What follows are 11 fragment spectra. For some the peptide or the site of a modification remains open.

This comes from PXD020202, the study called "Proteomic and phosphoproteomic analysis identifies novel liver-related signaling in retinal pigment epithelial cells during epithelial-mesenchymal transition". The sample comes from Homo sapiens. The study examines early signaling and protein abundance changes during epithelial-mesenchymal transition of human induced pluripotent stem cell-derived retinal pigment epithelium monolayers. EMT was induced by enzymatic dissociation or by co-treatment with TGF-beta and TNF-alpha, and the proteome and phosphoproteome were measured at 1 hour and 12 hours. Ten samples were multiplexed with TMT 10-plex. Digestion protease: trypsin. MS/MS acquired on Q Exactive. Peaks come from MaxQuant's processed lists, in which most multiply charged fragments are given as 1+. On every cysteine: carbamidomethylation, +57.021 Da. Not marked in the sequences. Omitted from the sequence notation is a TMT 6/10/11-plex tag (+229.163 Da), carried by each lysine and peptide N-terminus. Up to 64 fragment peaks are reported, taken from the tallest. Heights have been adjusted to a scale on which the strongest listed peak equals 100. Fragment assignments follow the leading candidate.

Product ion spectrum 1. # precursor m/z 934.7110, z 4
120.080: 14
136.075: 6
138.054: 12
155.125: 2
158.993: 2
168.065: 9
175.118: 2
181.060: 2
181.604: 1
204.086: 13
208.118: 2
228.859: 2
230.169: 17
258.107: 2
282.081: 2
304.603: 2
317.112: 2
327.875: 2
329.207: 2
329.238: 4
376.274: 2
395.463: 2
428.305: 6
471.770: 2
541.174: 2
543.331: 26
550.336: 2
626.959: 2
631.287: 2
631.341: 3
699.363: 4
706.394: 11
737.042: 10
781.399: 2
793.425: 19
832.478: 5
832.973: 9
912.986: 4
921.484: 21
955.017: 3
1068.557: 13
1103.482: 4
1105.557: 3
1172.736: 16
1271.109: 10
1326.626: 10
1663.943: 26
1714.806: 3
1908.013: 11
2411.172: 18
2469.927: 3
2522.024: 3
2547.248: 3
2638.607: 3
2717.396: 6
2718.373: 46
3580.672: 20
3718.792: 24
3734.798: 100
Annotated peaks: y1 (376.274); y7 (1172.736); y11 (1663.943); y11++ (832.478); y13 (1908.013); y16+++ (737.042); y18 (2411.172); b1 (329.238); b2 (428.305); b3 (543.331); b4 (706.394); b5 (793.425); b6 (921.484); b7 (1068.557); imm F (120.080); imm Y (136.075); intact tag (230.169); y11++ 13C (832.973)
Rank 1: VVDYSQFQESDDADEDYGRDSGPPTKK
Chance of being right: 0.99
Share of listed intensity explained: 42% | Bond coverage: 13 of 26 | Organism: Homo sapiens | Neutral mass: 3734.815 Da

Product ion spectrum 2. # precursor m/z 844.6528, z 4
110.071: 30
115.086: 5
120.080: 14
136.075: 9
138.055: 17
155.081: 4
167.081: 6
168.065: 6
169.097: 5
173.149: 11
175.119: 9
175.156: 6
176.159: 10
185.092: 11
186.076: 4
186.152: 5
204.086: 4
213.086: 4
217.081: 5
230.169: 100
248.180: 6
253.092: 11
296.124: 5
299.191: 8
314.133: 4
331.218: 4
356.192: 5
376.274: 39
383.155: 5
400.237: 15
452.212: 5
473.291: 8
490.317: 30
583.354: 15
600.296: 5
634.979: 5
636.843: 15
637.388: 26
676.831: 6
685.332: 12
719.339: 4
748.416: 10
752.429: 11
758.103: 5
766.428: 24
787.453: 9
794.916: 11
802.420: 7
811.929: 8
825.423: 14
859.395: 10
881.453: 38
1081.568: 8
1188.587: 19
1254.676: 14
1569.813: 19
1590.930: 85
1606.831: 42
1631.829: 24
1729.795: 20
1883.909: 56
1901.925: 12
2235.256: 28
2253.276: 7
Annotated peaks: y1 (376.274); y2 (490.317); y3 (637.388); y4 (766.428); y5 (881.453); y7 (1081.568); b7++ (676.831); b10 (1729.795); y2-NH3 (473.291); y4-H2O (748.416); b4-H3PO4 (685.332); b7-H3PO4 (1254.676); b10-H3PO4 (1631.829); b12-H3PO4 (1883.909); int. PSE-H2O (296.124); int. PSE (314.133); imm H (110.071); imm F (120.080); intact tag (230.169)
Rank 1: S[+79.9663]QEEPKDTFEHDPSESIDEFNK
Chance of being right: 0.75
Next best: SQEEPKDTFEHDPS[+79.9663]ESIDEFNK [0.15]
The fragments leave the site open.
Organism: Homo sapiens | Neutral mass: 3374.582 Da

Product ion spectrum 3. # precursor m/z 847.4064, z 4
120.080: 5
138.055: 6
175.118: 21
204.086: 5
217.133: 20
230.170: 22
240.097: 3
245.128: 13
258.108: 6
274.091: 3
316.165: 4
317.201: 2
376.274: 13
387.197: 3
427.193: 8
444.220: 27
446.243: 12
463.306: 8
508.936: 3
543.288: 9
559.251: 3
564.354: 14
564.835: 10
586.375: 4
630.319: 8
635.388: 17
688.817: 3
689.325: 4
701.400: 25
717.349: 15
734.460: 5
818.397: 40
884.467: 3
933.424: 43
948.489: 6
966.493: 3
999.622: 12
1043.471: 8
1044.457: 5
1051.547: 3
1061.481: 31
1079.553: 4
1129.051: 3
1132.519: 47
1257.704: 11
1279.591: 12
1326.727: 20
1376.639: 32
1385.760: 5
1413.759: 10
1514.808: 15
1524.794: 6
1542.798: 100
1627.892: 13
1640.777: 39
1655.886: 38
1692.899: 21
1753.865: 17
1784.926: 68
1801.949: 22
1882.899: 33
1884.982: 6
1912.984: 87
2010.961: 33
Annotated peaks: y1 (175.118); y3 (387.197); y4 (444.220); y6 (630.319); y7 (717.349); y8 (818.397); y9 (933.424); y10 (1061.481); y11 (1132.519); y12 (1279.591); y13 (1376.639); y13++ (688.817); b1 (317.201); b2 (446.243); b5 (999.622); b6++ (564.835); b7 (1257.704); b10 (1640.777); b11 (1753.865); b12 (1882.899); b13 (2010.961); y4-NH3 (427.193); y10-H2O (1043.471); y10-NH3 (1044.457); b8-H3PO4 (1326.727); b9-H3PO4 (1413.759); b10-H3PO4 (1542.798); b11-H3PO4 (1655.886); b12-H3PO4 (1784.926); b13-H3PO4 (1912.984); int. PF-CO (217.133); int. EQ-H2O (240.097); int. PF (245.128); int. EQ (258.108); int. PFA (316.165); int. PFAQD (559.251); int. VKE (586.375); imm F (120.080); intact tag (230.170)
Rank 1: SEPVKEES[+79.9663]SELEQPFAQDTSSVGPDR
Chance of being right: 0.75
Next best: SEPVKEESS[+79.9663]ELEQPFAQDTSSVGPDR [0.20]
The fragments leave the site open.
Neutral mass: 3385.596 Da

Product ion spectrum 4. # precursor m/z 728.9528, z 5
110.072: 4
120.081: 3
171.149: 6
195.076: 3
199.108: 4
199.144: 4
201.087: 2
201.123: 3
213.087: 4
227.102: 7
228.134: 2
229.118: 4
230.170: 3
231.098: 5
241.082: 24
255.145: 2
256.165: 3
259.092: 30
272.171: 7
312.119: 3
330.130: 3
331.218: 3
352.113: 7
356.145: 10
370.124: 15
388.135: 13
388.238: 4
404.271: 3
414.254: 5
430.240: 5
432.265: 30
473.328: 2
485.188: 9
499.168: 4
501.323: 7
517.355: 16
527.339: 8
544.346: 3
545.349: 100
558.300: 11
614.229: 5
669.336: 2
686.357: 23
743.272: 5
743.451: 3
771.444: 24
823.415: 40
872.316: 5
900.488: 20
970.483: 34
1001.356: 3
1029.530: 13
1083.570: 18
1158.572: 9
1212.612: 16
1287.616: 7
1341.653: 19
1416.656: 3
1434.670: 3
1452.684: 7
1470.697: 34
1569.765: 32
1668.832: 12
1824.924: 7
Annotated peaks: y2 (272.171); y4 (430.240); y5 (558.300); y6 (686.357); y7 (823.415); y8 (970.483); y9 (1083.570); y10 (1212.612); y11 (1341.653); y12 (1470.697); y13 (1569.765); y14 (1668.832); y16 (1824.924); b1 (331.218); b2 (432.265); b3 (545.349); b5 (771.444); b6 (900.488); b7 (1029.530); b8 (1158.572); b9 (1287.616); b10 (1416.656); y2-NH3 (255.145); y6-NH3 (669.336); y12-H2O (1452.684); b2-H2O (414.254); b3-H2O (527.339); a2 (404.271); a3 (517.355); a5 (743.451); int. VV-CO (171.149); int. TP (199.108); int. VV (199.144); int. EA (201.087); int. VE-CO (201.123); int. PE (227.102); int. AGV (228.134); int. VE (229.118); int. EE-CO (231.098); int. EE-H2O (241.082); int. GVV (256.165); int. EE (259.092); int. EEA-H2O (312.119); int. EEA (330.130); int. PEE (356.145); int. EEE-H2O (370.124); int. EEE (388.135); int. PEEE (485.188); int. PEEEE (614.229); int. PEEEEE (743.272); imm H (110.072); imm F (120.081); intact tag (230.170)
Rank 1: TTIPEEEEEEEEAAGVVVEEELFHQQGTPR
Chance of being right: 0.99
Share of listed intensity explained: 94% | Bond coverage: 22 of 29 | Organism: Homo sapiens | Neutral mass: 3639.728 Da

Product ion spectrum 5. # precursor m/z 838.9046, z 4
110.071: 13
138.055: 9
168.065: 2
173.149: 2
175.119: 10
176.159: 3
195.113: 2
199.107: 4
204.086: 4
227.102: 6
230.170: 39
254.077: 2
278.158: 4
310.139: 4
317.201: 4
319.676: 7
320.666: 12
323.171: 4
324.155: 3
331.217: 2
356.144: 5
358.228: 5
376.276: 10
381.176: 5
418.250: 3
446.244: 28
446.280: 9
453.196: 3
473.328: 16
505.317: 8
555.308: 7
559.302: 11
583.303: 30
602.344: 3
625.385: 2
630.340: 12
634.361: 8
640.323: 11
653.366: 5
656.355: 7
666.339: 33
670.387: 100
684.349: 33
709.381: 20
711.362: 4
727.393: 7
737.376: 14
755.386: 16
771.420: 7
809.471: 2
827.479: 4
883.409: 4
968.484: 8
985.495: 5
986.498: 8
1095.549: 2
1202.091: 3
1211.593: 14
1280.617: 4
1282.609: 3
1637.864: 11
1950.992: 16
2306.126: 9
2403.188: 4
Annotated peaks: y1 (175.119); y6 (670.387); y9 (985.495); y11 (1211.593); b1 (317.201); b2 (446.244); b3 (583.303); b4 (684.349); b5 (755.386); y6-NH3 (653.366); y12-H3PO4 (1280.617); y13-H3PO4 (1637.864); y16-H3PO4 (1950.992); y19-H3PO4 (2306.126); y20-H3PO4 (2403.188); y20-H3PO4++ (1202.091); b4-H2O (666.339); b5-H2O (737.376); a2 (418.250); a3 (555.308); a4 (656.355); a5 (727.393); int. PP (195.113); int. PT (199.107); int. PE (227.102); int. PPE (324.155); int. PEE (356.144); int. PPEE (453.196); imm H (110.071); intact tag (230.170)
Rank 1: SEHTAPPPEEPTDKS[+79.9663]PEAEDPLGVER
Chance of being right: 0.98
Share of listed intensity explained: 67% | Bond coverage: 9 of 25 | Organism: Homo sapiens | Neutral mass: 3351.589 Da

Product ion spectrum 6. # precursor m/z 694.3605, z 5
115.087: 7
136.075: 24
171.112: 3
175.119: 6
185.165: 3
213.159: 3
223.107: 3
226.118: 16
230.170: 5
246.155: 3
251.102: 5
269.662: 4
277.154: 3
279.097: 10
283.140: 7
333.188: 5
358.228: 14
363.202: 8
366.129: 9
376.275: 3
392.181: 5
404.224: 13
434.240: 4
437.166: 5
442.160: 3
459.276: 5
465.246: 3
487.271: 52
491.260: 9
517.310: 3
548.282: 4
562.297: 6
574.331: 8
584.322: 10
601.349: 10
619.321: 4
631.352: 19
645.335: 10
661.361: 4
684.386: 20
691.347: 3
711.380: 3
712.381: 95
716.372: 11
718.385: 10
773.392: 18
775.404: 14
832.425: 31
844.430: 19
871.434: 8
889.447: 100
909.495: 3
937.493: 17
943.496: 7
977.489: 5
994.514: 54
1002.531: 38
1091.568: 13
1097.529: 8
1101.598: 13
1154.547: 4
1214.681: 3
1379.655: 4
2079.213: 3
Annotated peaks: y1 (175.119); y2 (246.155); y3 (333.188); y4 (404.224); y5 (517.310); y6 (574.331); y7 (631.352); y8 (718.385); y9 (775.404); y10 (832.425); y11 (889.447); y12 (1002.531); y13 (1101.598); y14 (1214.681); b1 (358.228); b2 (487.271); b3 (584.322); b4 (712.381); b6 (937.493); b7 (994.514); b8 (1091.568); y11-H2O (871.434); b7-NH3 (977.489); a2 (459.276); a4 (684.386); a6 (909.495); int. AV (171.112); int. LV-CO (185.165); int. LV (213.159); int. SY-CO (223.107); int. PQ (226.118); int. SY (251.102); int. YL (277.154); int. YD (279.097); int. PQG (283.140); int. PPPA (363.202); int. SYD (366.129); int. DYL (392.181); int. PPPAA (434.240); int. ASYD (437.166); int. YDY (442.160); int. PPAAGA (465.246); int. PPPAAG (491.260); imm Y (136.075); intact tag (230.170)
Rank 1: QEPQPQGPPPAAGAVASYDYLVIGGGSGGLASAR
Chance of being right: 0.99
Share of listed intensity explained: 84% | Bond coverage: 21 of 33 | Organism: Homo sapiens | Neutral mass: 3466.766 Da

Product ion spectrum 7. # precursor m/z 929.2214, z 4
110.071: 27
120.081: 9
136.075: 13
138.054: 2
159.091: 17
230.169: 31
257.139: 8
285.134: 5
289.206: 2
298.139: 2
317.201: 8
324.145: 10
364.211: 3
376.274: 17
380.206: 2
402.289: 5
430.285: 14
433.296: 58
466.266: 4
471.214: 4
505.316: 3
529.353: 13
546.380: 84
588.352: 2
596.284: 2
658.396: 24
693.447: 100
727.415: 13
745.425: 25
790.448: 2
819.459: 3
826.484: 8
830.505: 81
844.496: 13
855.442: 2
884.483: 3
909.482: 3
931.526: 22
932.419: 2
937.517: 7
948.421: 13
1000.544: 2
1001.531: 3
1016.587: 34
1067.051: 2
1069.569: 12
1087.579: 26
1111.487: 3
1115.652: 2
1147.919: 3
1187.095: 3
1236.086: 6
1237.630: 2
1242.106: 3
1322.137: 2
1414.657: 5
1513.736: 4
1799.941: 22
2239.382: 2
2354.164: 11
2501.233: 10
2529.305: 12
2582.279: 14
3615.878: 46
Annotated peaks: y1 (376.274); y2 (433.296); y3 (546.380); y4 (693.447); y5 (830.505); y6 (1016.587); y7 (1115.652); y17 (2529.305); b1 (317.201); b2 (430.285); b3 (529.353); b4 (658.396); b5 (745.425); b6 (844.496); b7 (931.526); b18++ (1236.086); b5-H2O (727.415); b6-H2O (826.484); b8-H2O (1000.544); b9-H3PO4 (1087.579); b18-H3PO4++ (1187.095); b19-H3PO4 (2501.233); a1 (289.206); a2 (402.289); int. HF-CO (257.139); int. HF (285.134); int. WH (324.145); int. WHF (471.214); imm H (110.071); imm F (120.081); imm W (159.091); intact tag (230.169)
Rank 1: SLVESVSSS[+79.9663]PNKESNEEEQVWHFLGK
Chance of being right: 0.90
Next best: SLVESVSS[+79.9663]SPNKESNEEEQVWHFLGK [0.05]
The fragments leave the site open.
Share of listed intensity explained: 78% | Bond coverage: 16 of 25 | Organism: Homo sapiens | Neutral mass: 3712.856 Da

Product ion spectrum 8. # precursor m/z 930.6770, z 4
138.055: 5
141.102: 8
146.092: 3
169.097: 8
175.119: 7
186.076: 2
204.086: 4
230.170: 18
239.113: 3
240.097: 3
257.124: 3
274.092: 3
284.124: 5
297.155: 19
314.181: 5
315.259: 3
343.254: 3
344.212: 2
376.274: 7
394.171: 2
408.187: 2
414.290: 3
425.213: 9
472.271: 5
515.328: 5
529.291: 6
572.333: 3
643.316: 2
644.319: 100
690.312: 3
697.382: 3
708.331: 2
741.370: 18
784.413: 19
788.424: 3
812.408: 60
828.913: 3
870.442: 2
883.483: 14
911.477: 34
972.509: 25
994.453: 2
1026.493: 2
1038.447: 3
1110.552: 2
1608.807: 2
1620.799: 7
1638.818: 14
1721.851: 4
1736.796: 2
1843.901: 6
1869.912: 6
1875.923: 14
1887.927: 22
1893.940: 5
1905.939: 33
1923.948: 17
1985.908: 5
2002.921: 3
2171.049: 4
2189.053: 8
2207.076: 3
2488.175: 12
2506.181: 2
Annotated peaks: y1 (175.119); y4 (515.328); y7 (788.424); y9 (972.509); y15 (1736.796); b2 (344.212); b3 (472.271); b4 (529.291); b5 (644.319); b6 (741.370); b7 (812.408); b8 (911.477); y15-H3PO4 (1638.818); y16-H3PO4++ (870.442); a7 (784.413); a8 (883.483); int. PA-CO (141.102); int. PA (169.097); int. QQ (257.124); int. DPA (284.124); int. PAQ (297.155); int. PAQQ (425.213); intact tag (230.170)
Rank 1: GGQGDPAVPAQQPADPS[+79.9663]TPERQSS[+79.9663]PSGSEQLVR
Chance of being right: 0.45
Next best: GGQGDPAVPAQQPADPST[+79.9663]PERQSS[+79.9663]PSGSEQLVR [0.30]; GGQGDPAVPAQQPADPS[+79.9663]TPERQS[+79.9663]SPSGSEQLVR [0.05]; GGQGDPAVPAQQPADPST[+79.9663]PERQS[+79.9663]SPSGSEQLVR [0.05]
The fragments leave the site open.
Organism: Homo sapiens | Neutral mass: 3718.679 Da

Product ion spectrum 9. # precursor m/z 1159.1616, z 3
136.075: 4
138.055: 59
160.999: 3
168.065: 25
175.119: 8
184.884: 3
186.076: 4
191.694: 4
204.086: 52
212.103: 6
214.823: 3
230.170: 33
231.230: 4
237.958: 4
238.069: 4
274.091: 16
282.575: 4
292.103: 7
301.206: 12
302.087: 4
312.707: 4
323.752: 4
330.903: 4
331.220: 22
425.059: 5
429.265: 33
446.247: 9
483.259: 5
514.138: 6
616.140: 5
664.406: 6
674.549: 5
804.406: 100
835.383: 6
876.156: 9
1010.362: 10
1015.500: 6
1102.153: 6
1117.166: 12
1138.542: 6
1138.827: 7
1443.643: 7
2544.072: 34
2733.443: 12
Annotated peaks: y1 (175.119); y2 (331.220); y3 (446.247); b1 (301.206); b2 (429.265); b5 (804.406); b7 (1015.500); imm Y (136.075); intact tag (230.170)
Rank 1: AQPYDPNFYDETYDYGGFTM[+15.9949]M[+15.9949]FDDRR
Chance of being right: 0.90
Share of listed intensity explained: 39% | Bond coverage: 7 of 25 | Organism: Homo sapiens | Neutral mass: 3474.463 Da

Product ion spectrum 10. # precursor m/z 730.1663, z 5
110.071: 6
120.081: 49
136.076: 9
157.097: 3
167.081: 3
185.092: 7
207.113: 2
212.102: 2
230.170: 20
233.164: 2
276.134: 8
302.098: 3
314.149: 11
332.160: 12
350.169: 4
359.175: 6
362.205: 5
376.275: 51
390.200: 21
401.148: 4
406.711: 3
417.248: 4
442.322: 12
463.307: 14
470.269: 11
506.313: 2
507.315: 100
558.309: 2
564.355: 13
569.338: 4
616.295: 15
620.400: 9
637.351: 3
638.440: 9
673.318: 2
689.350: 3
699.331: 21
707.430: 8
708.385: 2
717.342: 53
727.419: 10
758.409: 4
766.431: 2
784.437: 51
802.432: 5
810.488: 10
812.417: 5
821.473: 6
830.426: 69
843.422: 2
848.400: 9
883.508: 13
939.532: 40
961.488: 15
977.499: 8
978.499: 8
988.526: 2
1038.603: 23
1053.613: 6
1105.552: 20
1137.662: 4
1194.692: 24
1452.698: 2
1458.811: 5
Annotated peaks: y1 (376.275); y2 (507.315); y3 (620.400); y4 (707.430); y5 (821.473); b1 (390.200); b3 (616.295); b4 (717.342); b5 (830.426); b6 (977.499); b7 (1105.552); b4-H2O (699.331); b5-H2O (812.417); a1 (362.205); a4 (689.350); a5 (802.432); int. PS-CO (157.097); int. PS-H2O (167.081); int. PS (185.092); int. FQ (276.134); int. PSF-H2O (314.149); int. PSF (332.160); imm H (110.071); imm F (120.081); imm Y (136.076); intact tag (230.170); b6 13C (978.499)
Rank 1: CPETLFQPSFIGMESAGIHETTYNSIMK
Chance of being right: 0.90
Share of listed intensity explained: 62% | Bond coverage: 11 of 27 | Neutral mass: 3645.795 Da

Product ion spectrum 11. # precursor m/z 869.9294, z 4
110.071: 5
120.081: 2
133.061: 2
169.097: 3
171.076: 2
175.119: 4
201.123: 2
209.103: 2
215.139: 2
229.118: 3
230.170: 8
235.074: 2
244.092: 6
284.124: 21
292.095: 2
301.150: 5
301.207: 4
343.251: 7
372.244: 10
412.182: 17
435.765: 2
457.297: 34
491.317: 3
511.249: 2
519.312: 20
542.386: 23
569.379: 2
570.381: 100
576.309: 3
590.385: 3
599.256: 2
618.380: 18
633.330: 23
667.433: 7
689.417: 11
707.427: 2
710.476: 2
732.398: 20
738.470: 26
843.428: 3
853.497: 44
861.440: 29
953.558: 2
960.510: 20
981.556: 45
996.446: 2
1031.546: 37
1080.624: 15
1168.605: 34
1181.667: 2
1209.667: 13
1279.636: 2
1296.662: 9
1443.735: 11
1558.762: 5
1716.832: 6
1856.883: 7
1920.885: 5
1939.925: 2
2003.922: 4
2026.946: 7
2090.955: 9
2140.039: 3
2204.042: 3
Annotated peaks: y1 (175.119); y5 (576.309); y6 (633.330); y7 (732.398); y8 (861.440); y9 (960.510); y10 (1031.546); y11 (1168.605); y12 (1296.662); y13 (1443.735); y14 (1558.762); y16 (1716.832); y18 (1920.885); b1 (343.251); b2 (457.297); b3 (570.381); b4 (667.433); b5 (738.470); b6 (853.497); b7 (981.556); b8 (1080.624); b9 (1209.667); y8-H2O (843.428); y12-NH3 (1279.636); y18-CH4SO (1856.883); y19-CH4SO (2003.922); y20-CH4SO (2090.955); y21-CH4SO (2204.042); a3 (542.386); a5 (710.476); a7 (953.558); a9 (1181.667); int. PA (169.097); int. LS (201.123); int. HA (209.103); int. VE (229.118); int. SM[+15.9949] (235.074); int. DQ (244.092); int. PAD (284.124); int. SM[+15.9949]G (292.095); int. PADQ (412.182); int. PADQV (511.249); imm H (110.071); imm F (120.081); intact tag (230.170)
Rank 1: LNIPADQVELSM[+15.9949]GM[+15.9949]SADFQHAVEVGSTNVR
Chance of being right: 0.99
Share of listed intensity explained: 86% | Bond coverage: 22 of 29 | Organism: Homo sapiens | Neutral mass: 3475.688 Da